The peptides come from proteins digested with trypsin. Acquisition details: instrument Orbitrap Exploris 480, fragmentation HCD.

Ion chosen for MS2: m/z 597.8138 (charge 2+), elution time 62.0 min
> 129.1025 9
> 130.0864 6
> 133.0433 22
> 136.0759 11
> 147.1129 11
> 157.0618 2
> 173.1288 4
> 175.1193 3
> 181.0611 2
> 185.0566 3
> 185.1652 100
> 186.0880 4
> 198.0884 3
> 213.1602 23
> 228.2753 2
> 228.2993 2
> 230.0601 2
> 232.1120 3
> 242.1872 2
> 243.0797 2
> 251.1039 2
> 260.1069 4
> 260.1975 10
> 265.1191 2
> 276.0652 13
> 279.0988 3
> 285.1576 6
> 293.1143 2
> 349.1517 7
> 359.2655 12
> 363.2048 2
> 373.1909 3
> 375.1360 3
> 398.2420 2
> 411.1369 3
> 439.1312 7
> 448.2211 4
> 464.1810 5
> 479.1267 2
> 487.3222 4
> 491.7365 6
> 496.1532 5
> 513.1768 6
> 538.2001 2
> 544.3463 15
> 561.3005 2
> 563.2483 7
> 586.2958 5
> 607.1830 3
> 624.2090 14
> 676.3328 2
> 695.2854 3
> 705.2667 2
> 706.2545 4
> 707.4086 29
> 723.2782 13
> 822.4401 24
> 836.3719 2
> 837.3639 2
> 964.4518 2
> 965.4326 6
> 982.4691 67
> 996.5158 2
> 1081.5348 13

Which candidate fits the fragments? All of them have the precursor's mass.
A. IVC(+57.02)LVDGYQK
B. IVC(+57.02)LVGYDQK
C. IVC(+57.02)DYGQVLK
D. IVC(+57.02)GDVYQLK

C, peptide IVC(+57.02)DYGQVLK.

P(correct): 99%
Explained peaks: 129.1025 -> y1-H2O | 130.0864 -> y1-NH3 | 133.0433 -> C(cam) immonium | 136.0759 -> Y immonium | 147.1129 -> y1 | 185.1652 -> a2 | 186.0880 -> int(GQ) | 213.1602 -> b2 | 232.1120 -> int(VC(+57.02)-CO) | 242.1872 -> y2-H2O | 251.1039 -> int(DY-CO) | 260.1069 -> int(VC(+57.02)) | 260.1975 -> y2 | 276.0652 -> int(C(+57.02)D) | 279.0988 -> int(DY) | 285.1576 -> int(GQV) | 349.1517 -> int(YGQ) | 359.2655 -> y3 | 373.1909 -> b3 | 375.1360 -> int(VC(+57.02)D) | 398.2420 -> int(GQVL) | 439.1312 -> int(C(+57.02)DY) | 448.2211 -> int(YGQV) | 464.1810 -> int(DYGQ) | 487.3222 -> y4 | 491.7365 -> y8++ | 496.1532 -> int(C(+57.02)DYG) | 538.2001 -> int(VC(+57.02)DY) | 544.3463 -> y5 | 707.4086 -> y6 | 822.4401 -> y7 | 964.4518 -> y8-H2O | 965.4326 -> y8-NH3 | 982.4691 -> y8 | 1081.5348 -> y9